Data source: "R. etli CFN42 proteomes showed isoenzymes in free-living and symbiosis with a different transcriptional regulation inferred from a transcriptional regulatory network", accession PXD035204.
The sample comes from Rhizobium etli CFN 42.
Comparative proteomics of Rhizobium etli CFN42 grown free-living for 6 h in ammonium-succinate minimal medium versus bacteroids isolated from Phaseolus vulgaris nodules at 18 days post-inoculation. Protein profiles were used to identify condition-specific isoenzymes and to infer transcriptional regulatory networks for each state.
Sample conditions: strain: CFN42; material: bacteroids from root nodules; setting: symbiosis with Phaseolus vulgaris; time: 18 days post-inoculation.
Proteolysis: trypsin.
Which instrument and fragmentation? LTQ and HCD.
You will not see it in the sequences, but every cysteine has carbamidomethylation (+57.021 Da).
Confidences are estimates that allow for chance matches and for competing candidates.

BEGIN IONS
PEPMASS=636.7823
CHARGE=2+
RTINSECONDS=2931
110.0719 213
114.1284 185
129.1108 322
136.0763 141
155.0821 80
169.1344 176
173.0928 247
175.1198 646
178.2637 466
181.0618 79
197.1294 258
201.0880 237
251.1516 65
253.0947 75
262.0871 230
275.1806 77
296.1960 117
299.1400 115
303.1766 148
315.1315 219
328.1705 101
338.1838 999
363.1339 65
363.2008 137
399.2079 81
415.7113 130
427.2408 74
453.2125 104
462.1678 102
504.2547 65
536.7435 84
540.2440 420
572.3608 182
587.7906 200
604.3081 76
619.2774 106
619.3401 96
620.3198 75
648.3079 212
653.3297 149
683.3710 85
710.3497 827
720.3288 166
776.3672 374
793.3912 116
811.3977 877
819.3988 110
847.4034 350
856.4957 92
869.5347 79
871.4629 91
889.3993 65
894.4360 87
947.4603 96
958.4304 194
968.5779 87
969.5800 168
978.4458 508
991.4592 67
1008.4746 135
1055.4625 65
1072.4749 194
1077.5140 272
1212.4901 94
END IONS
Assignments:
- immonium Y, 136.0763
- a2, 173.0928
- y1, 175.1198
- b2, 201.0880
- int. NM(+15.99), 262.0871
- b3, 315.1315
- y2, 338.1838
- int. NM(+15.99)T, 363.1339
- y3, 453.2125
- b4, 462.1678
- y9^2, 536.7435
- y4, 540.2440
- y5, 653.3297
- y6, 710.3497
- y7-H2O, 793.3912
- y7, 811.3977
- y8-CH4SO, 894.4360
- y8, 958.4304
- y9-CH4SO, 1008.4746
- y9, 1072.4749
Candidates:
- AENM(+15.99)TGLSDYR | almost certain
PTMs: oxidation on M4; Formula: C51H81N15O21S; Calculated monoisotopic mass: 1271.5452 Da; Error: +3.8 ppm; Explained intensity: 48%; Cleavages seen: 9 of 10; From protein: Ring-cleaving dioxygenase protein (RHE_CH01232, Q2KAU9); Measured neutral mass: 1271.550 Da; Order taken from the database: A1-E2